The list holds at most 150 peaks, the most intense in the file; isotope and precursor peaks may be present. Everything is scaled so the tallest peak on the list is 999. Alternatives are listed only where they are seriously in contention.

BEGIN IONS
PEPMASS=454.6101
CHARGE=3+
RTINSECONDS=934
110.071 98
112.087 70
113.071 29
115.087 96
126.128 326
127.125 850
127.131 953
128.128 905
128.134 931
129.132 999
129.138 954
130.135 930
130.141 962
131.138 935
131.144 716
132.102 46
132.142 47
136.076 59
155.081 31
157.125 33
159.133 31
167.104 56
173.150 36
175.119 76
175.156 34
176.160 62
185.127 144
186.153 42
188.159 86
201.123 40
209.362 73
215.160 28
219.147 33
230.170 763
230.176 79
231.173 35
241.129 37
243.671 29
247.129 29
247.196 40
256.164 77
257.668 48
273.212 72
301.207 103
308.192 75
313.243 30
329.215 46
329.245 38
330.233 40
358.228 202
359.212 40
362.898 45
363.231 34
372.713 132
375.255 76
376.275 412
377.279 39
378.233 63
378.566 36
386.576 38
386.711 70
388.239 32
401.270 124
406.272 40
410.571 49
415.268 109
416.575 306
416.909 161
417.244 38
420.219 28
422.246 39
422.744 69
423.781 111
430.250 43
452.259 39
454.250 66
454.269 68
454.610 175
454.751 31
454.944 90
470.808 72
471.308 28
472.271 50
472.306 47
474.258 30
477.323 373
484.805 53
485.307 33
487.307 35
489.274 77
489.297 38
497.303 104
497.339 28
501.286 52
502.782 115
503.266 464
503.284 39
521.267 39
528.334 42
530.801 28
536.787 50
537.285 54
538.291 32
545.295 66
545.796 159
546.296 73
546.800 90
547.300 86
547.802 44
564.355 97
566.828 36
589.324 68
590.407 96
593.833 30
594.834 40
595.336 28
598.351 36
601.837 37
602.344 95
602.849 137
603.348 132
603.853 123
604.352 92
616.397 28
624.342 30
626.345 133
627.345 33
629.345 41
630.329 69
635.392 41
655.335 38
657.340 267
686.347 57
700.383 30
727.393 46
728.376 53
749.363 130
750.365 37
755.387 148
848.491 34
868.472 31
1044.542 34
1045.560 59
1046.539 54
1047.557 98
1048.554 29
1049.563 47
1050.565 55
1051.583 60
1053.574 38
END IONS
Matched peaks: y1 376.275, y2 477.323, y3 590.407, y5 848.491, b1 358.228, b2(2+) 257.668, b4(2+) 386.711, b2-NH3 497.303, b3-NH3 626.345, b4-NH3 755.387, b5-NH3 868.472, a1 330.233, prec(3+) 454.610, R-NH3 immonium 112.087, tag ion 230.170, reporter 126.128, reporter 127.125, reporter 127.131, reporter 128.128, reporter 128.134, reporter 129.132, reporter 129.138, reporter 130.135, reporter 130.141, reporter 131.138, reporter 131.144, reporter M+1 132.142, tag ion M+1 231.173, y1 M+1 377.279, prec(3+) M+1 454.944, b3-NH3 M+1 627.345
Leading candidate: (+229.16)-QREELTK(+229.16)
Assignment confidence: confident
Modified residues: a TMT 6/10/11-plex tag on the N-terminus and a TMT 6/10/11-plex tag on K7
Monoisotopic mass: 1360.8080 Da
Precursor error: +0.3 ppm
Matched intensity: 61%
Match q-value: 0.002
Species: Homo sapiens
Order not shown by the fragments: none

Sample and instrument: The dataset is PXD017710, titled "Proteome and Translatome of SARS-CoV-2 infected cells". Origin (species): Homo sapiens. The sample: run type: fraction series; material: cells; fraction: 3. The proteins underwent trypsin digestion. The measurements used Q Exactive HF as the mass spectrometer and HCD for fragmentation.